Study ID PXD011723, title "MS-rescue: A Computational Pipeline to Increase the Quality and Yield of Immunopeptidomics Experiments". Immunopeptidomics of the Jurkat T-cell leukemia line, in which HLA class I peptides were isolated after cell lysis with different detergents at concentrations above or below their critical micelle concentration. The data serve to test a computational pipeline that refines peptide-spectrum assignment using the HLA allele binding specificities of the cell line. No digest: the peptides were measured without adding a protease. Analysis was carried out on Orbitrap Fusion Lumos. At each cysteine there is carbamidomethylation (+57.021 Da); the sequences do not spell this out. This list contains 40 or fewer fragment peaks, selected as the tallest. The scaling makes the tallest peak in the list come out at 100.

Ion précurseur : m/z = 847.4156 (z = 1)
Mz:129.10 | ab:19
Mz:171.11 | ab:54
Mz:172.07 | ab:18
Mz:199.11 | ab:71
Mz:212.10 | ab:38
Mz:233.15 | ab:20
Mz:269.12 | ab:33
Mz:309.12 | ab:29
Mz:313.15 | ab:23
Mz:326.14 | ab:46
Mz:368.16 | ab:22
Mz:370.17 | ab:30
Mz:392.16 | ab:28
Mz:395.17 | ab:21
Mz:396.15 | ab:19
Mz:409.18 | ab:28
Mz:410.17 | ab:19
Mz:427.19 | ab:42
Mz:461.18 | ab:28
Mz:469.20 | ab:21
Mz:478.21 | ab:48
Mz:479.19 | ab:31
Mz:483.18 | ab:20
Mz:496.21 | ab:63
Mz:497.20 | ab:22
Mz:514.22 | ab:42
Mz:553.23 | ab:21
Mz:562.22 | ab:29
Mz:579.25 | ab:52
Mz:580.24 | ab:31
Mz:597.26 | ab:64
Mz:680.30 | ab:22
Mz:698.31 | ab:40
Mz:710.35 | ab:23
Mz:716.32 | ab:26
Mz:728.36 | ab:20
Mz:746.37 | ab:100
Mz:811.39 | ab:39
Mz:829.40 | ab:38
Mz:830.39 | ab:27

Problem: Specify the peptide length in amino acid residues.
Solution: Number of residues: 9.

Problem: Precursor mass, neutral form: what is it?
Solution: Using (m/z − 1.00728) × 1, the mass is 846.408 Da.

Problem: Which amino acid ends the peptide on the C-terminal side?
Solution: Leucine or isoleucine [L/I].

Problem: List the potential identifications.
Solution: TPNGGSTTL, 0.99

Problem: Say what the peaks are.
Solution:
| m/z | ion |
|---|---|
| 233.15 | y2 |
| 746.37 | y8 |
| 199.11 | b2 |
| 313.15 | b3 |
| 370.17 | b4 |
| 427.19 | b5 |
| 514.22 | b6 |
| 716.32 | b8 |
| 728.36 | y8-H2O |
| 409.18 | b5-H2O |
| 410.17 | b5-NH3 |
| 496.21 | b6-H2O |
| 497.20 | b6-NH3 |
| 597.26 | b7-H2O |
| 698.31 | b8-H2O |
| 171.11 | a2 |
| 829.40 | precursor-H2O |
| 830.39 | precursor-NH3 |
| 172.07 | int(NG) |
| 212.10 | int(PN) |
| 269.12 | int(PNG) |
| 326.14 | int(PNGG) |

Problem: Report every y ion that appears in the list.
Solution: y2 and y8.

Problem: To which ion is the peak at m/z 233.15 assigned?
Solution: The signal at m/z 233.15 corresponds to y2, namely the last 2 residues (TL), charge 1+.

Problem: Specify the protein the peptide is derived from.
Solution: Negative regulator of P-body association (NBDY, A0A0U1RRE5), residues 40 to 48.

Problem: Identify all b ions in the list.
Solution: b2, b3, b4, b5, b6 and b8.